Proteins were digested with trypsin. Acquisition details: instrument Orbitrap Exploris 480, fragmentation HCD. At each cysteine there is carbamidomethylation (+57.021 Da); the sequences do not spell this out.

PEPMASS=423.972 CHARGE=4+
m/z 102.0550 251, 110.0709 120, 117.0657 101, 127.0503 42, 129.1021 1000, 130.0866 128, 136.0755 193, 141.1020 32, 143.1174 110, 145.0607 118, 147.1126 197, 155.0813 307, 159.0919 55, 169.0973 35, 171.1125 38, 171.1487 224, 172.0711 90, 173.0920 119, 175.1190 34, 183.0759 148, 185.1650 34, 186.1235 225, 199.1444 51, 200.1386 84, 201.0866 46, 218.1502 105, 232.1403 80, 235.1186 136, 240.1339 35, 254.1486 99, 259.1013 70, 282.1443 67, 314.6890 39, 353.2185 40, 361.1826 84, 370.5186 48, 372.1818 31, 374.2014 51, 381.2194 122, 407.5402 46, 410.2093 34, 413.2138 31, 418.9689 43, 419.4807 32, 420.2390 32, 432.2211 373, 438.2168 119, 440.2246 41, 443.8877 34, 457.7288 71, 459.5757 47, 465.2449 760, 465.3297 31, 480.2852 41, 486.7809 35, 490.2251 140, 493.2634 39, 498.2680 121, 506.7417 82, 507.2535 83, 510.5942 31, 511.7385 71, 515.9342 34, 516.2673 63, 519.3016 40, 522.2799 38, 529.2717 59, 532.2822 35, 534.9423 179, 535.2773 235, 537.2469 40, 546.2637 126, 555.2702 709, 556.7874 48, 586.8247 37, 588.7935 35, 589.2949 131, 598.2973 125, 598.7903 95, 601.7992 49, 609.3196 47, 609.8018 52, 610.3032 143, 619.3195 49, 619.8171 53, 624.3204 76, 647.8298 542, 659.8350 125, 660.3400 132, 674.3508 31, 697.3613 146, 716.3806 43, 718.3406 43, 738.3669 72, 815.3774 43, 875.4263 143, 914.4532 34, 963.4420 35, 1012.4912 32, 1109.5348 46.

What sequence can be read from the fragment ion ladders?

In neutral form, the 4+ precursor at m/z 423.972 has a mass of 1691.859 Da.

y series, read from the C-terminus, starting from water plus a proton (19.018):
y1 147.1126: +128.0948 = K
y2 218.1502: +71.0376 = A
y3 381.2194: +163.0692 = Y
y4 480.2852: +99.0658 = V
y5 609.3196: +129.0344 = E
y6 738.3669: +129.0473 = E
y7 875.4263: +137.0594 = H
y8 1012.4912: +137.0649 = H
y9 1109.5348: +97.0436 = P
MH+ minus the last y ion: 583.33 = an unresolved gap

Reading, N- to C-terminus: [gap 583.33]PHHEEVYAK (unresolved stretches are given as masses).

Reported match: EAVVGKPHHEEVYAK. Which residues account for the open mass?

583.33 Da is EAVVGK, whose residues add up to 583.333.
Its calculated mass is 1691.863 Da, and the precursor gives 1691.859.

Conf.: 0.99
Explained peaks: 129.1021 -> y1-H2O; 465.2449 -> y12^3; 555.2702 -> y9^2; 647.8298 -> y11^2; 432.2211 -> y11^3; 102.0550 -> a1; 186.1235 -> int(GK); 171.1487 -> int(VV-CO); 147.1126 -> y1; 136.0755 -> Imm-Y; 183.0759 -> b2-H2O; 697.3613 -> y12^2; 875.4263 -> y7; 610.3032 -> y10-H2O^2; 235.1186 -> int(PH); 130.0866 -> y1-NH3; 546.2637 -> y9-H2O^2; 598.2973 -> b11-H2O^2; 381.2194 -> y3; 498.2680 -> y13^3; 110.0709 -> Imm-H; 438.2168 -> y7^2; 173.0920 -> a2; 143.1174 -> int(AV-CO); 218.1502 -> y2; 598.7903 -> b11-NH3^2; 200.1386 -> y2-H2O; 506.7417 -> y8^2; 738.3669 -> y6; 282.1443 -> b3-H2O; 516.2673 -> b14^3; 619.8171 -> y10^2 iso1; 199.1444 -> int(VV); 619.3195 -> y10^2; 370.5186 -> y9^3; 609.3196 -> y5; 1109.5348 -> y9; 201.0866 -> b2; 480.2852 -> y4; 171.1125 -> int(AV); 1012.4912 -> y8; 413.2138 -> y10^3